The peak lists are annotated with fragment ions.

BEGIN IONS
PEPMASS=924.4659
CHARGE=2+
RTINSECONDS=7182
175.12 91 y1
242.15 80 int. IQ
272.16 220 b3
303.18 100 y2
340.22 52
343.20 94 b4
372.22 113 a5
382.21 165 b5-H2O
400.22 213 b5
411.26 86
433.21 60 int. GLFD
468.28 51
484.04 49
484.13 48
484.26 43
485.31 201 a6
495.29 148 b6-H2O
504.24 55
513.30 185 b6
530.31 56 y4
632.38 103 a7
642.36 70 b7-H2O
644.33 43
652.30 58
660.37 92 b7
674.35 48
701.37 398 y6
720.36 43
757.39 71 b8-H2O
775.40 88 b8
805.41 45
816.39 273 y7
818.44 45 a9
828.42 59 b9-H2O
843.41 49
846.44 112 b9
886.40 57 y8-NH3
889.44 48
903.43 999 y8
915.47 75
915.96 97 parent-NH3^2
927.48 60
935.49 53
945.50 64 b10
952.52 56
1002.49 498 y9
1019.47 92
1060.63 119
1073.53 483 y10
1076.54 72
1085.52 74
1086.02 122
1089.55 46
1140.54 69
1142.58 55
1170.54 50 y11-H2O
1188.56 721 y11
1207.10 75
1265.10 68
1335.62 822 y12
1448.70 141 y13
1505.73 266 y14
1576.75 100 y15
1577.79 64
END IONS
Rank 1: TGIAGLFDAVSDGNNIQR
Confidence: confident, 99%
Next best: none found
Modifications: none
Bonds covered: 13 of 17
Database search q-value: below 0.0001
From protein: Beta-phosphoglucomutase (pgmB, C0CX73)
Residues: 133-150
Taxon: [Clostridium] asparagiforme
Precursor neutral mass: 1846.917 Da
Residues whose order the peaks leave open: T1-I3, G13-N14, N15-I16

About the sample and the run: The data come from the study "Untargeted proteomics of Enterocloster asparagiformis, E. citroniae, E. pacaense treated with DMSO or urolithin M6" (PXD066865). Experimental condition: material: cell lysate; treatment: vehicle (DMSO); time: 4 h. Digestion enzyme: trypsin. Recorded on Orbitrap Fusion.